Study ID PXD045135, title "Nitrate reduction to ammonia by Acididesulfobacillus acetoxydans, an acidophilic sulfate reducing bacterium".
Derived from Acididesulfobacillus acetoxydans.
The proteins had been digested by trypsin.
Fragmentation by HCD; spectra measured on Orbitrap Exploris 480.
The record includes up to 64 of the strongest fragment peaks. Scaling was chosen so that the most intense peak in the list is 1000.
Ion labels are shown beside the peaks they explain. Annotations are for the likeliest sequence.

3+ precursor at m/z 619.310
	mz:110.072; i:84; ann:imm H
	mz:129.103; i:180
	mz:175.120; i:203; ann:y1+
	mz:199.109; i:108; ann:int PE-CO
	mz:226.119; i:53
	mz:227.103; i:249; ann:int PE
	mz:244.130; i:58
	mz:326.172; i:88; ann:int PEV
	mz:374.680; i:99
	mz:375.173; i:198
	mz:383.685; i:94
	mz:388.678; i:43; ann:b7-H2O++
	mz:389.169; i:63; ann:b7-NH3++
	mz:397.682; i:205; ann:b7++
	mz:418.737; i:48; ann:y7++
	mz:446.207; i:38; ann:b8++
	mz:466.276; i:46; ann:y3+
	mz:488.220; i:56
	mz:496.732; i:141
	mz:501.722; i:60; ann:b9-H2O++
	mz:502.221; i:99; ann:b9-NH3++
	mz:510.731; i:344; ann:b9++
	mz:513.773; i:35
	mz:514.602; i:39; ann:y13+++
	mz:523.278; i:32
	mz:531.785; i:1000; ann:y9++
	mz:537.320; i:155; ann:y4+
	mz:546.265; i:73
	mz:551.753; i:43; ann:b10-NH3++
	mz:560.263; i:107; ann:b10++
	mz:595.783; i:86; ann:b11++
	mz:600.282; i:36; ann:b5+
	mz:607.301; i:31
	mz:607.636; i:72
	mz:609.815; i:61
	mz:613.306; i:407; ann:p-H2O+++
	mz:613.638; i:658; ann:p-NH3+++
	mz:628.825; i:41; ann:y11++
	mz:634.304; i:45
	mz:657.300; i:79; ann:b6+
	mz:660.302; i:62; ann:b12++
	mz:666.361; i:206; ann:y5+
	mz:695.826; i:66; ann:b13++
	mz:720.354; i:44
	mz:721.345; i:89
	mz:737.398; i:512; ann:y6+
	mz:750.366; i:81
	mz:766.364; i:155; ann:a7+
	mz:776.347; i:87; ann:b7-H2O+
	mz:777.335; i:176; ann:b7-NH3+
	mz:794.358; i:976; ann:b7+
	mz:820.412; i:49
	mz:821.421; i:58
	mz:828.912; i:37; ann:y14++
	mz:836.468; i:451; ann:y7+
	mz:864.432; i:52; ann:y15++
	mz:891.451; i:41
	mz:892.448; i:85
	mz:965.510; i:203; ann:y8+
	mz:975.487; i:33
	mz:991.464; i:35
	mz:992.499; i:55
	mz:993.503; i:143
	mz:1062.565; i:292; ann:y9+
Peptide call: QADREGHPEVAEAYKR [very high]
Modified residues: none
Molecular formula: C78H122N26O27
Calculated mass: 1854.8973 Da
Matched intensity: 80%
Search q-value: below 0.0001
Taxon: Acididesulfobacillus acetoxydans
Measured neutral mass: 1854.908 Da
Residues whose order the peaks leave open: R4-E5, Y14-K15